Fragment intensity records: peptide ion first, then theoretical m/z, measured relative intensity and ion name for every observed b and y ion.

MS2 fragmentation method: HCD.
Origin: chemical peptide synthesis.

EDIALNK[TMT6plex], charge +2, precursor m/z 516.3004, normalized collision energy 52
674.44  8% y4
603.40  15% y3
490.32  57% y2
376.28  49% y1
358.16  9% b3
245.08  100% b2

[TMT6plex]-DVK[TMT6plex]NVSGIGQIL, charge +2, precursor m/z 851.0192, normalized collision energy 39
1456.85  1% b10
1328.79  5% b9
1271.77  5% b8
1158.69  11% b7
1101.67  5% b6
1014.63  8% b5
915.57  16% b4
801.52  9% b3
785.47  4% b11++
728.93  69% b10++
664.90  62% b9++
636.39  41% b8++
579.85  100% b7++
551.34  37% b6++
345.20  29% b1
245.19  9% y2
132.10  4% y1

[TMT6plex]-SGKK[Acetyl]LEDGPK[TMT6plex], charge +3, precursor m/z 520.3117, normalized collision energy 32
1086.60  3% b8
914.55  3% b6
887.50  13% y6
785.51  9% b5
774.42  66% y5
672.42  30% b4
645.38  75% y4
543.80  7% b8++
530.35  100% y3
515.29  20% b7++
502.32  29% b3
473.33  61% y2
457.78  21% b6++
393.26  42% b5++
387.71  2% y5++
376.28  27% y1
336.72  76% b4++
265.68  5% y3++
237.17  18% y2++

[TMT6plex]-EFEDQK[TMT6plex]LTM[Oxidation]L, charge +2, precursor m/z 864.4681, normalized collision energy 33
1369.72  6% y9
1348.75  2% b7
1235.67  4% b6
1222.66  3% y8
1093.61  4% y7
978.59  19% y6
878.41  11% b5
850.53  3% y5
798.92  24% b9++
750.35  100% b4
725.40  81% b8++
674.88  67% b7++
635.32  23% b3
618.34  51% b6++
506.28  18% b2
380.18  6% y3
359.21  54% b1
279.14  5% y2

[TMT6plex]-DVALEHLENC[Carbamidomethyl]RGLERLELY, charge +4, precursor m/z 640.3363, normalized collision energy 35
1058.04  3% y17++
1022.52  3% y16++
992.54  8% y8
965.98  18% y15++
901.45  49% y14++
832.92  100% y13++
776.38  66% y12++
757.43  72% b5
755.39  3% b17+++
711.86  14% y11++
693.39  3% y5
654.84  3% y10++
644.32  5% y15+++
628.39  51% b4
601.31  42% y14+++
568.81  5% b8++
522.93  3% b11+++
515.30  65% b3
504.29  7% b7++
447.75  48% b6++
444.27  21% b2
345.20  10% b1
295.17  3% y2
182.08  9% y1